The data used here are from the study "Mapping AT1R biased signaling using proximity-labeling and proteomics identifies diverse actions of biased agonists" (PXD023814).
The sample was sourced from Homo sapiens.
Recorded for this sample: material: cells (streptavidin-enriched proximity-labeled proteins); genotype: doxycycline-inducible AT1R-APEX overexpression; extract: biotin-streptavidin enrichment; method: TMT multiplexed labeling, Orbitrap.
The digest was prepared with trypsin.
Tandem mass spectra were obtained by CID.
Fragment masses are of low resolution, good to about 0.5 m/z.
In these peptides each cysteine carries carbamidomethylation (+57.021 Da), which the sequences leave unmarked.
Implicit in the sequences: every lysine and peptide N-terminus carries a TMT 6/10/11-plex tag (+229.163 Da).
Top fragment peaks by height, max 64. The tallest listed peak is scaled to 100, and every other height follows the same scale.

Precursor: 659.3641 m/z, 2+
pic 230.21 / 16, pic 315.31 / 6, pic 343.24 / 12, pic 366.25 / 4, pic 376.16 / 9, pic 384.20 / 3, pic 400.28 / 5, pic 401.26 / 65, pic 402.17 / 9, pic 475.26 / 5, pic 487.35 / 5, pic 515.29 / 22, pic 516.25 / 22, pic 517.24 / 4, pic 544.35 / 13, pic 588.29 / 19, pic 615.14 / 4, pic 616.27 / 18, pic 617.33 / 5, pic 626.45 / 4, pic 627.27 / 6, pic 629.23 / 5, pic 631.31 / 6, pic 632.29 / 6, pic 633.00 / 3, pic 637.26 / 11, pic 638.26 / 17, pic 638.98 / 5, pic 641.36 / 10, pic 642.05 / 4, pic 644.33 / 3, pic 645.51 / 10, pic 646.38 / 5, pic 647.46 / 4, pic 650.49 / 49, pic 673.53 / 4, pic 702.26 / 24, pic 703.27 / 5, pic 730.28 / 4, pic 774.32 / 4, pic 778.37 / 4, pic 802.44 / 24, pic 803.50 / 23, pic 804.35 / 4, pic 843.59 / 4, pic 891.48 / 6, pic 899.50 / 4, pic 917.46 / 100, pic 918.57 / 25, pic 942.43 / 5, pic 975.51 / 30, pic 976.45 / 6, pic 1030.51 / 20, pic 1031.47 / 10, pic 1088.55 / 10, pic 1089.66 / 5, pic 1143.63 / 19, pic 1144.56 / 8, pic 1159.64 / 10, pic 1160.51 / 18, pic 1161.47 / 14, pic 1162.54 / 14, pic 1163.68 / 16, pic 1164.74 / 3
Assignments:
- 917.46: b7
- 401.26: y3
- 650.49: parent-H2O++
- 975.51: y9
- 802.44: b6
- 702.26: y6
- 516.25: y4
- 1030.51: b8
- 588.29: a4
- 1143.63: b9
- 616.27: b4
- 343.24: b1
- 1031.47: b8 M+1
- 402.17: y3 M+1
- 1144.56: b9 M+1
- 976.45: y9 M+1
- 315.31: a1
- 627.27: y5-H2O
- 703.27: y6 M+1
- 400.28: b2
- 487.35: b3
- 617.33: b4 M+1
- 517.24: y4 M+1
- 899.50: b7-H2O
- 384.20: y3-NH3
Proposed sequence: LGSEGEDLIR, 0.99
Formula: C53[13C]4H97N14[15N]O20
Mass error: -0.2 ppm
Bonds covered: 8 of 9
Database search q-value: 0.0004
Protein: Neutral amino acid transporter A (SLC1A4, P43007)
Location: 240-249
Taxon: Homo sapiens
Precursor neutral mass: 1316.714 Da